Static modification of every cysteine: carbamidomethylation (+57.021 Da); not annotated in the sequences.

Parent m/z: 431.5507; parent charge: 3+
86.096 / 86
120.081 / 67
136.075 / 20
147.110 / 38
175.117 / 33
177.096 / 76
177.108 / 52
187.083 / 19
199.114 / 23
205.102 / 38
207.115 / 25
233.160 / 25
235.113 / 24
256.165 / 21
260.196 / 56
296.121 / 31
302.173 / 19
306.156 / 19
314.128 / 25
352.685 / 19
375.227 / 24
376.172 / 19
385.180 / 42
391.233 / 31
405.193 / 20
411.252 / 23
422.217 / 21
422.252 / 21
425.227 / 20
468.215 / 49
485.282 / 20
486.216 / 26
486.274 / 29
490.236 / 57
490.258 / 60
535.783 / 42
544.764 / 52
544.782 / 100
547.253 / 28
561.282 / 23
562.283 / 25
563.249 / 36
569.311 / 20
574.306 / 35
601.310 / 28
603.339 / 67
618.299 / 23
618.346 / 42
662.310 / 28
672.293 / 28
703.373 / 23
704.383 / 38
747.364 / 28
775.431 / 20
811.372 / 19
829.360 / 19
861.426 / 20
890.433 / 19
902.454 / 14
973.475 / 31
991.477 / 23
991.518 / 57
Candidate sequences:
1) GFPTDATLDDIK - 99%
PTMs: none
Formula: C57H89N13O21
Calculated mass: 1291.6296 Da
Bonds covered: 10 of 11
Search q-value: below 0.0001
Neutral mass: 1291.630 Da
Order not fixed by the main ion series: G1-F2
Assigned peaks: L/I immonium at 86.096; F immonium at 120.081; y1 at 147.110; b2-18 at 187.083; b2 at 205.102; y2 at 260.196; y5^2 at 302.173; y3 at 375.227; b4-18 at 385.180; y4 at 490.258; y10-18^2 at 535.783; y10^2 at 544.782; y5 at 603.339; b7-18 at 672.293; y6 at 704.383; y7 at 775.431; y8 at 890.433; y9-18 at 973.475; y9 at 991.477

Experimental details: Sample from Homo sapiens. The sample: material: induced pluripotent stem cells; strain: 32R1-P32. Enzyme: trypsin. For these measurements the instrument was TripleTOF 5600.